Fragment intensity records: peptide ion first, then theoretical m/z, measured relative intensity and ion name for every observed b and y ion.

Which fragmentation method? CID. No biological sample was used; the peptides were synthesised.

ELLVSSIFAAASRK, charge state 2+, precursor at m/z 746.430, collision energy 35
243.134(9) <b2>
303.214(1) <y2>
356.218(18) <b3>
390.246(8) <y3>
432.259(2) <y8²⁺>
455.286(6) <b4>
461.283(18) <y4>
519.291(10) <y10²⁺>
532.320(21) <y5>
542.318(4) <b5>
568.825(30) <y11²⁺>
603.357(31) <y6>
625.367(36) <y12²⁺>
629.350(2) <b6>
673.377(2) <b13²⁺>
681.909(18) <y13²⁺>
750.426(17) <y7>
863.510(22) <y8>
889.503(3) <b8>
950.542(41) <y9>
960.540(2) <b9>
1031.577(3) <b10>
1037.574(100) <y10>
1102.614(2) <b11>
1136.642(29) <y11>
1189.646(1) <b12>
1249.726(8) <y12>
1345.747(7) <b13>
1362.810(2) <y13>

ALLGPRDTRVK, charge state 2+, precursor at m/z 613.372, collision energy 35
185.128(1) <b2>
246.181(1) <y2>
298.213(1) <b3>
355.234(1) <b4>
362.211(1) <b7²⁺>
402.282(1) <y3>
436.259(1) <y7²⁺>
452.287(1) <b5>
464.770(1) <y8²⁺>
490.785(16) <b9²⁺>
503.330(67) <y4>
521.312(1) <y9²⁺>
540.320(7) <b10²⁺>
608.388(1) <b6>
618.357(1) <y5>
723.415(100) <b7>
774.458(1) <y6>
824.462(1) <b8>
871.511(1) <y7>
928.532(1) <y8>
980.564(1) <b9>
1041.616(1) <y9>
1079.632(1) <b10>
1154.700(1) <y10>

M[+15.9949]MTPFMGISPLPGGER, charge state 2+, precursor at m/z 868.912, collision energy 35
279.083(9) <b2>
304.162(1) <y2>
361.183(1) <y3>
380.131(13) <b3>
418.204(3) <y4>
463.259(1) <y9²⁺>
477.184(1) <b4>
491.769(1) <y10²⁺>
515.257(83) <y5>
557.290(1) <y11²⁺>
624.252(4) <b5>
628.341(3) <y6>
630.824(1) <y12²⁺>
679.350(24) <y13²⁺>
725.394(79) <y7>
729.874(16) <y14²⁺>
755.292(15) <b6>
795.394(2) <y15²⁺>
812.314(100) <b7>
812.426(100) <y8>
925.398(52) <b8>
925.510(52) <y9>
982.532(48) <y10>
1012.430(32) <b9>
1109.483(1) <b10>
1113.572(20) <y11>
1222.567(59) <b11>
1260.641(2) <y12>
1319.620(2) <b12>
1357.693(84) <y13>
1376.641(2) <b13>
1433.663(1) <b14>
1458.741(10) <y14>
1562.705(3) <b15>
1589.781(1) <y15>

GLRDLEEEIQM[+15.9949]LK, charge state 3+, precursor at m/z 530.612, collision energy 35
164.111(1) <b3²⁺>
171.113(1) <b2>
204.120(1) <y3²⁺>
221.624(1) <b4²⁺>
260.197(8) <y2>
268.149(4) <y4²⁺>
278.166(1) <b5²⁺>
324.691(26) <y5²⁺>
327.214(4) <b3>
342.687(14) <b6²⁺>
389.212(12) <y6²⁺>
407.209(62) <b7²⁺>
407.232(62) <y3>
442.241(3) <b4>
453.734(27) <y7²⁺>
471.730(100) <b8²⁺>
518.255(63) <y8²⁺>
535.291(18) <y4>
555.325(11) <b5>
574.797(1) <y9²⁺>
592.301(25) <b10²⁺>
632.310(1) <y10²⁺>
648.375(67) <y5>
665.819(14) <b11²⁺>
684.367(42) <b6>
710.361(4) <y11²⁺>
722.361(22) <b12²⁺>
766.903(1) <y12²⁺>
777.417(31) <y6>
813.410(20) <b7>
906.460(14) <y7>
942.453(43) <b8>
1035.503(1) <y8>
1055.537(3) <b9>
1148.587(1) <y9>
1183.595(1) <b10>
1330.631(1) <b11>

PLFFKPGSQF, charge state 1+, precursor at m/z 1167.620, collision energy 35
358.213(24) <b3>
381.177(1) <y3>
438.198(1) <y4>
505.281(47) <b4>
535.251(63) <y5>
633.376(100) <b5>
663.346(44) <y6>
730.429(8) <b6>
787.450(8) <b7>
810.414(22) <y7>
874.482(31) <b8>
957.483(28) <y8>
1002.541(94) <b9>
1070.567(3) <y9>

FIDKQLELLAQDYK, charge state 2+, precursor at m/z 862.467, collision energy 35
261.160(3) <b2>
310.176(49) <y2>
376.187(11) <b3>
425.203(17) <y3>
490.258(1) <y8²⁺>
494.279(1) <b8²⁺>
504.282(13) <b4>
550.821(1) <b9²⁺>
553.262(21) <y4>
586.340(2) <b10²⁺>
610.830(1) <y10²⁺>
624.299(88) <y5>
632.340(42) <b5>
650.369(1) <b11²⁺>
674.877(42) <y11²⁺>
707.882(1) <b12²⁺>
737.383(62) <y6>
745.424(37) <b6>
788.933(4) <y13²⁺>
789.414(7) <b13²⁺>
850.467(62) <y7>
874.467(19) <b7>
979.509(75) <y8>
987.551(34) <b8>
1092.594(100) <y9>
1100.635(57) <b9>
1171.672(28) <b10>
1220.652(66) <y10>
1299.731(16) <b11>
1348.747(7) <y11>
1414.758(63) <b12>
1463.774(16) <y12>
1576.858(1) <y13>
1577.821(7) <b13>

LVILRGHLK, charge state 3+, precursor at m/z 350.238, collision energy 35
147.113(1) <y1>
199.132(1) <y3²⁺>
213.160(14) <b2>
260.197(1) <y2>
298.218(1) <b5²⁺>
305.693(1) <y5²⁺>
326.244(1) <b3>
362.235(5) <y6²⁺>
395.258(1) <b7²⁺>
397.256(1) <y3>
418.777(100) <y7²⁺>
439.328(1) <b4>
451.800(1) <b8²⁺>
454.277(1) <y4>
468.311(28) <y8²⁺>
595.429(1) <b5>
610.378(1) <y5>
652.450(1) <b6>
723.462(1) <y6>
789.509(1) <b7>

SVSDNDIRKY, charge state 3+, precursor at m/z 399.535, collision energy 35
182.081(1) <y1>
187.108(8) <b2>
233.642(1) <y3²⁺>
274.140(1) <b3>
290.184(8) <y4²⁺>
310.176(1) <y2>
347.698(1) <y5²⁺>
389.167(1) <b4>
404.719(1) <y6²⁺>
444.215(1) <b8²⁺>
462.233(1) <y7²⁺>
466.277(1) <y3>
503.210(1) <b5>
505.749(100) <y8²⁺>
508.262(1) <b9²⁺>
555.283(1) <y9²⁺>
579.361(1) <y4>
618.237(1) <b6>
694.388(1) <y5>
808.431(1) <y6>
923.458(1) <y7>
1010.490(1) <y8>

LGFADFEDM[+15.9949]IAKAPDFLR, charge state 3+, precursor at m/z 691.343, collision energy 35
288.203(1) <y2>
318.181(6) <b3>
324.179(1) <y5²⁺>
359.698(1) <y6²⁺>
389.218(4) <b4>
423.745(4) <y7²⁺>
435.271(5) <y3>
459.264(3) <y8²⁺>
504.245(7) <b5>
515.806(1) <y9²⁺>
550.298(1) <y4>
589.324(6) <y10²⁺>
647.351(33) <y5>
651.314(3) <b6>
677.821(1) <b12²⁺>
711.358(19) <y12²⁺>
713.340(9) <b13²⁺>
718.388(6) <y6>
780.356(2) <b7>
784.893(47) <y13²⁺>
819.379(2) <b15²⁺>
842.406(100) <y14²⁺>
846.483(7) <y7>
877.925(84) <y15²⁺>
892.914(1) <b16²⁺>
895.383(1) <b8>
917.520(1) <y8>
951.459(32) <y16²⁺>
979.969(45) <y17²⁺>
1030.604(1) <y9>
1042.419(1) <b9>
1155.503(1) <b10>
1177.640(1) <y10>
1226.540(4) <b11>
1292.667(1) <y11>
1354.635(1) <b12>
1421.709(1) <y12>
1425.672(1) <b13>
1784.820(1) <b16>